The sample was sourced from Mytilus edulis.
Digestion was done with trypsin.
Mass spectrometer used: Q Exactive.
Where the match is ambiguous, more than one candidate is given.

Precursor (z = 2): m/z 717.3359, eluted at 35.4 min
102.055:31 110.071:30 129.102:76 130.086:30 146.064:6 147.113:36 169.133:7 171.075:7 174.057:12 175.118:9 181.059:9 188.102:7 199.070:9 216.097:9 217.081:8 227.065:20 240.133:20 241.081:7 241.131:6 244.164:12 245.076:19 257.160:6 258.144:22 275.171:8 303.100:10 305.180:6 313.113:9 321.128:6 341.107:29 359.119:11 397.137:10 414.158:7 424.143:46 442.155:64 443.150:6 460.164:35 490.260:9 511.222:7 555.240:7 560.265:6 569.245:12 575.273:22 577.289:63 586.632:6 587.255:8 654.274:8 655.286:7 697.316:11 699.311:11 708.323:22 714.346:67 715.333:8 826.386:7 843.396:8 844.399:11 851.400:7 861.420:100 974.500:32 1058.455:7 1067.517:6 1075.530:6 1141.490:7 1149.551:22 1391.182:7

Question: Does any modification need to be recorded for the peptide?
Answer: None.

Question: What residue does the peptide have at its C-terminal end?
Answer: Lysine, written K.

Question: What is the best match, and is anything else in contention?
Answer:
- EDNTIFHSNTQK | secure

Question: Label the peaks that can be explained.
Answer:
147.113 → y1
275.171 → y2
490.260 → y4
577.289 → y5
714.346 → y6
861.420 → y7
974.500 → y8
245.076 → b2
359.119 → b3
460.164 → b4
1058.455 → b9
129.102 → y1-H2O
130.086 → y1-NH3
257.160 → y2-H2O
258.144 → y2-NH3
560.265 → y5-NH3
697.316 → y6-NH3
843.396 → y7-H2O
844.399 → y7-NH3
227.065 → b2-H2O
341.107 → b3-H2O
442.155 → b4-H2O
555.240 → b5-H2O
1141.490 → b10-H2O
102.055 → a1
217.081 → a2
708.323 → parent-H2O(2+)
188.102 → int. NT-CO
216.097 → int. NT
110.071 → H immonium